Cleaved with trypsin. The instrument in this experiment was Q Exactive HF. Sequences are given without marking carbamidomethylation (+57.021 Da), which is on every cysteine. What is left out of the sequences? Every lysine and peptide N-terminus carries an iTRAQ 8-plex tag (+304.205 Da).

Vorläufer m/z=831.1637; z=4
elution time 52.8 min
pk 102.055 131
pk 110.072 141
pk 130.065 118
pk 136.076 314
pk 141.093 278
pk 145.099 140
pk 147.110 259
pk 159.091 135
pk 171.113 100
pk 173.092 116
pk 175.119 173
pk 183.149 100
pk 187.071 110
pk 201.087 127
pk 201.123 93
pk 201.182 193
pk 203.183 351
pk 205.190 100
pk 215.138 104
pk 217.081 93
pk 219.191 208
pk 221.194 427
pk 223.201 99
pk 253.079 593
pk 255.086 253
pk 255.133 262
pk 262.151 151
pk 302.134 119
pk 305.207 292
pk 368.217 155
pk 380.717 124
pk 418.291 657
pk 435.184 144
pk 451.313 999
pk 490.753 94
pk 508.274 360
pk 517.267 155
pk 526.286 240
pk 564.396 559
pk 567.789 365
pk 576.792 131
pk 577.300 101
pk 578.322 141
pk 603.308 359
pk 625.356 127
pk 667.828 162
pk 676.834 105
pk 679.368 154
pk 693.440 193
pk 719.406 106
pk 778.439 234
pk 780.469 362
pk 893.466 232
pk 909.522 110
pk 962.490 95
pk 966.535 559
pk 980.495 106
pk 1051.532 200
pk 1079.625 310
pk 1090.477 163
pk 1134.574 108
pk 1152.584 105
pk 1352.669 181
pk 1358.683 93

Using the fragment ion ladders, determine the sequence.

From precursor m/z 831.1637 and charge 4+, the neutral mass comes to 3320.626 Da.

The y series is read from the C-terminus and starts from water plus a proton (19.018):
y1 451.313: +432.295 = K(+304.21)
y2 564.396: +113.083 = L/I
y3 693.440: +129.044 = E
y4 780.469: +87.029 = S
y5 909.522: +129.053 = E
y6 966.535: +57.013 = G
y7 1079.625: +113.090 = L/I
From the last y ion to the whole peptide (MH+): 2242.01 = a gap (residues unknown)

b ladder from the N-terminus, baseline proton = 1.007:
b1 418.291: +417.284 = L/I with the terminal +304.21
b2 578.322: +160.031 = C(+57.02)
b3 679.368: +101.046 = T
b4 778.439: +99.071 = V
b5 893.466: +115.027 = D
b6 980.495: +87.029 = S
b7 1051.532: +71.037 = A
b8 1152.584: +101.052 = T
b10 1352.669: +200.085 = tentatively A + E, order unknown

Joining the ladders at b 1352.669 and y 1079.625: 890.35 = a gap (residues unknown)

From these steps alone: LCTVDSAT[gap 200.085][gap 890.35]LGESELK. Mass does not tell L from I, so L stands for either.

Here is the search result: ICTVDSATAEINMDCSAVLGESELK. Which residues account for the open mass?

AE weighs 200.080, for the gap of 200.085.
INMDC(cam)SAV weighs 890.363, for the gap of 890.35.
Whole peptide: calculated 3320.640 Da, measured 3320.626.

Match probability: 99%
Peak identities: {"Imm-E": 102.06, "int VDS": 302.13, "b1": 418.29, "y1": 451.31, "y2": 564.40, "b2": 578.32, "y9^2": 625.36, "b3": 679.37, "y3": 693.44, "b4": 778.44, "y4": 780.47, "b5": 893.47, "y5": 909.52, "b6-H2O": 962.49, "y6": 966.54, "b6": 980.50, "b7": 1051.53, "y7": 1079.63, "b8-H2O": 1134.57, "b8": 1152.58, "b10": 1352.67}